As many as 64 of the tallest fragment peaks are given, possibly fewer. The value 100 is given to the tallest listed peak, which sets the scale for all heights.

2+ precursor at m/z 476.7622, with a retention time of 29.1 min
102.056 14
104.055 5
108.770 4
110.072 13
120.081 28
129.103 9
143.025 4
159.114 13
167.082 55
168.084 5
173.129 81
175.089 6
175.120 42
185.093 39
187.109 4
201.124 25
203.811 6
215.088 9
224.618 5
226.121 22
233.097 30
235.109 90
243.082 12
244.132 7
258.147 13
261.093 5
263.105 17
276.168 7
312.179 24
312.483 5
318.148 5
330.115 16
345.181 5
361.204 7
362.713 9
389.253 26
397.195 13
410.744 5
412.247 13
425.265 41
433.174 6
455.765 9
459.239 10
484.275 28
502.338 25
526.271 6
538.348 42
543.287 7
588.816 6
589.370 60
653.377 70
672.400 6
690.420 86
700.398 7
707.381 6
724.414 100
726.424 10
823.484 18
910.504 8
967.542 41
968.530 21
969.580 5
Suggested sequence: DFTSILTR, probability 0.99
Chemical formula: C42H69N11O14
Monoisotopic mass: 951.5025 Da
Mass error: +7.7 ppm
Share of listed intensity explained: 29%
Protein match: Extracellular ligand-binding receptor (DEACI_0435, A0A8S0XAH4)
Protein positions: 220-227
Order not shown by the fragments: D1-F2
Fragment ions:
mz,ion
120.081,imm. F
175.120,y1+
235.109,a2+
263.105,b2+
276.168,y2+
389.253,y3+
433.174,b4-H2O+
502.338,y4+
589.370,y5+
690.420,y6+
Likely co-fragmented peptide: EMSLGSVADIIHR/3 at m/z 476.59, with b2+ 261.093, y2+ 312.179, y3+ 425.265, y4+ 538.348, y5+ 653.377, y6+ 724.414, y7+ 823.484, y9+ 967.542

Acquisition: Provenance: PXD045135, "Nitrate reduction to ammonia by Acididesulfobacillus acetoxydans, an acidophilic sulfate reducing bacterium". Derived from Acididesulfobacillus acetoxydans. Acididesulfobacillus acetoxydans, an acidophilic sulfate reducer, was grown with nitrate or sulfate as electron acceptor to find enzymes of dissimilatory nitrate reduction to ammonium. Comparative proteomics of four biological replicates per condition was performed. Recorded for this sample: strain: DSM 29876; material: cells; medium: anoxic basal medium with glycerol and yeast extract; time: mid-exponential phase; treatment: nitrate as electron acceptor (20 mM nitrate). The enzyme used for digestion was trypsin. Fragment spectra were generated by HCD and measured on Orbitrap Exploris 480.